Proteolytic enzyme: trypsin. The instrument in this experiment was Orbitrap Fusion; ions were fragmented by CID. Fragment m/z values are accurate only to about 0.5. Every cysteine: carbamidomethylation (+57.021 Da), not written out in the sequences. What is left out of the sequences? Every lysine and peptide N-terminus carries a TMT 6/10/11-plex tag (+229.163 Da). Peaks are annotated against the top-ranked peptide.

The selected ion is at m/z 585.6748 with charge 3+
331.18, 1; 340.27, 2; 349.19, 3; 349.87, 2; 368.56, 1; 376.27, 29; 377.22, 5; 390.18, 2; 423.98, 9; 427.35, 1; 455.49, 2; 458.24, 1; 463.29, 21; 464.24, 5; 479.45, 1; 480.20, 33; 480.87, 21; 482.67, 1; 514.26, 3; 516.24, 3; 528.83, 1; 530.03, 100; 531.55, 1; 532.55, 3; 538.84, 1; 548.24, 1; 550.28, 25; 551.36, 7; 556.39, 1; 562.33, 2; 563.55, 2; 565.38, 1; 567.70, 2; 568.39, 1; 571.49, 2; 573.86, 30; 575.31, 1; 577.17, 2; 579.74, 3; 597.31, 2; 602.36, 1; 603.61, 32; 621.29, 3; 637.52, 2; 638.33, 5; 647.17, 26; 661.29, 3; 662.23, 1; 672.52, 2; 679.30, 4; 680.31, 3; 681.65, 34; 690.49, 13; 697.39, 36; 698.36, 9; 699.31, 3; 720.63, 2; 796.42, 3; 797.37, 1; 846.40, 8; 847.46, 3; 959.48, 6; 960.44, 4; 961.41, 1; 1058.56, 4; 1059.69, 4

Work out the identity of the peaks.
349.19 [y4++], 376.27 [y1], 377.22 [y1 iso1], 423.98 [b5++], 455.49 [y6++], 463.29 [y2], 464.24 [y2 iso1], 480.20 [b6++], 530.03 [b7++], 550.28 [y3], 551.36 [y3 iso1], 603.61 [b8++], 621.29 [b3], 647.17 [b9++], 679.30 [y4-H2O], 681.65 [b10-H2O++], 690.49 [b10++], 697.39 [y4], 698.36 [y4 iso1], 796.42 [y5], 797.37 [y5 iso1], 846.40 [b5], 847.46 [b5 iso1], 959.48 [b6], 960.44 [b6 iso1], 1058.56 [b7]

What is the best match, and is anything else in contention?
IDYPQLVFSSK, 99%